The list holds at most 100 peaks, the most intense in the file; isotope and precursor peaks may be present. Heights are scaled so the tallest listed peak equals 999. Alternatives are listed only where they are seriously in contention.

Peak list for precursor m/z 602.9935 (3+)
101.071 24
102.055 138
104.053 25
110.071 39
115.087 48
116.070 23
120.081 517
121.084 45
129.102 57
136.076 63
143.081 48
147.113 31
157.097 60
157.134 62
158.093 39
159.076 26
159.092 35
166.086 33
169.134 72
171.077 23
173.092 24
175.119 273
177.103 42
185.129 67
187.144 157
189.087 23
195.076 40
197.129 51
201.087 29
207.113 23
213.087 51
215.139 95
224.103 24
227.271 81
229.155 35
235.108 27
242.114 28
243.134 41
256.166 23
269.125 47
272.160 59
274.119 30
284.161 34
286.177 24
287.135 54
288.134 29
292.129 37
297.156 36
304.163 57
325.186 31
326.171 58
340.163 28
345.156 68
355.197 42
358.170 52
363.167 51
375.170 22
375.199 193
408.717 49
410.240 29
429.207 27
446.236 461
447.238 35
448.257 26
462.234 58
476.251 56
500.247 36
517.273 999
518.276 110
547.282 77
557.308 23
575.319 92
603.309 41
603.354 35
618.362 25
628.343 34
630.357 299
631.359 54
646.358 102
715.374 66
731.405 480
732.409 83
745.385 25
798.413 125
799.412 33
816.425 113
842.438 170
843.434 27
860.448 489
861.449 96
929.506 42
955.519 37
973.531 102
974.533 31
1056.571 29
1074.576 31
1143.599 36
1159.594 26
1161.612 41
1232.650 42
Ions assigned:
imm(E) 102.055
int. AA-CO 115.087
imm(F) 120.081
imm(F) isotope 121.084
a2 129.102
int. AA 143.081
b2 157.097
int. AL-CO 157.134
y1-NH3 158.093
int. SA 159.076
int. ST-H2O 171.077
int. AE-CO 173.092
y1 175.119
int. AL 185.129
int. TI-CO 187.144
int. ST 189.087
int. TI-H2O 197.129
int. AE 201.087
int. FS-CO 207.113
int. TI 215.139
int. FS 235.108
int. IE 243.134
int. ALA 256.166
int. SAL 272.160
int. GFS-H2O 274.119
int. TLA 286.177
y2-NH3 287.135
int. GFS 292.129
b3 304.163
y3-NH3 358.170
int. GFSA 363.167
y3 375.199
y4-NH3 429.207
y4 446.236
y4 isotope 447.238
b5 462.234
y5-NH3 500.247
y5 517.273
y5 isotope 518.276
b6-H2O 557.308
b6 575.319
a7 618.362
b7-H2O 628.343
y6 630.357
y6 isotope 631.359
b7 646.358
b8-H2O 715.374
y7 731.405
y7 isotope 732.409
b9-H2O 816.425
y8-H2O 842.438
y8-H2O isotope 843.434
y8 860.448
y8 isotope 861.449
b10-H2O 929.506
y9-H2O 955.519
y9 973.531
y9 isotope 974.533
y10-H2O 1056.571
y10 1074.576
y11-H2O 1143.599
b12-H2O 1159.594
y11 1161.612
y12 1232.650
Proposed peptides:
1) VGFSALASTIETLAAAER - 0.99
Mods: none
Calculated monoisotopic mass: 1805.9523 Da
Mass error: +3.5 ppm
Share of listed intensity explained: 81%
Cleavages seen: 14 of 17
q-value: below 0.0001
Observed mass: 1805.959 Da
Order taken from the database: V1-G2, S4-A5, A16-E17

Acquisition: The enzyme used for digestion was trypsin. Fragmentation method: HCD.